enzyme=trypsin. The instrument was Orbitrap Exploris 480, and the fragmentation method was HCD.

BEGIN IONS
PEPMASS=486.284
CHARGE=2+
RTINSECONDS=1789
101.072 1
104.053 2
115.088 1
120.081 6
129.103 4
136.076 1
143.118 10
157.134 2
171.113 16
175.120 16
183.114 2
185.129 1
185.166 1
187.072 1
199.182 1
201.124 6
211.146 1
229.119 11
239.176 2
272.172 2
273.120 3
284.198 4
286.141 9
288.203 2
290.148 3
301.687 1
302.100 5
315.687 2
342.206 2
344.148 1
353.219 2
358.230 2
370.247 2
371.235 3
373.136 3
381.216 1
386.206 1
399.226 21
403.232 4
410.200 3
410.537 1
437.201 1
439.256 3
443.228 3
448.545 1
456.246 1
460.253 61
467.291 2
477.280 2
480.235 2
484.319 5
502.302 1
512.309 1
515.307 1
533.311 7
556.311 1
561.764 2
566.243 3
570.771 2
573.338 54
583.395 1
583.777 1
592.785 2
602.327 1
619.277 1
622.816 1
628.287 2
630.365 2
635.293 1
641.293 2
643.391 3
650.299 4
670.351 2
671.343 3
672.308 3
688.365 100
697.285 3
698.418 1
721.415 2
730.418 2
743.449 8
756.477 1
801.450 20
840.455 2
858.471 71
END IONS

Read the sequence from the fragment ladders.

For the precursor at m/z 486.284 in charge state 2+, the neutral mass is 970.553 Da.

Stepping through the y ions from the C-terminus, beginning from water plus a proton (19.018):
y1 175.120: +156.102 = R
y2 290.148: +115.028 = D
y3 403.232: +113.084 = L/I
y4 460.253: +57.021 = G
y5 573.338: +113.085 = L/I
y6 688.365: +115.027 = D
y7 801.450: +113.085 = L/I
y8 858.471: +57.021 = G
Beyond the last y ion, up to the whole peptide (MH+): 113.09 = L/I

From a start of one proton (1.007), the b ions read from the N-terminal end:
b2 171.113: +170.106 = possibly A + V, or G + L/I (order not shown)
b3 284.198: +113.085 = L/I
b4 399.226: +115.028 = D
b5 512.309: +113.083 = L/I

For the matched peptide, LGIDIGLDR, the calculated mass is 970.545 Da. The steps do not tell L from I, so the letters chosen there are not shown by the ladders.

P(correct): 99%
Assigned peaks: 175.120 y1, 290.148 y2, 403.232 y3, 460.253 y4, 573.338 y5, 688.365 y6, 801.450 y7, 858.471 y8, 171.113 b2, 284.198 b3, 399.226 b4, 512.309 b5, 273.120 y2-NH3, 386.206 y3-NH3, 443.228 y4-NH3, 556.311 y5-NH3, 670.351 y6-H2O, 671.343 y6-NH3, 840.455 y8-H2O, 381.216 b4-H2O, 143.118 a2, 477.280 parent-H2O 2+, 201.124 internal ID-CO, 229.119 internal ID, 286.141 internal GID, 342.206 internal IDI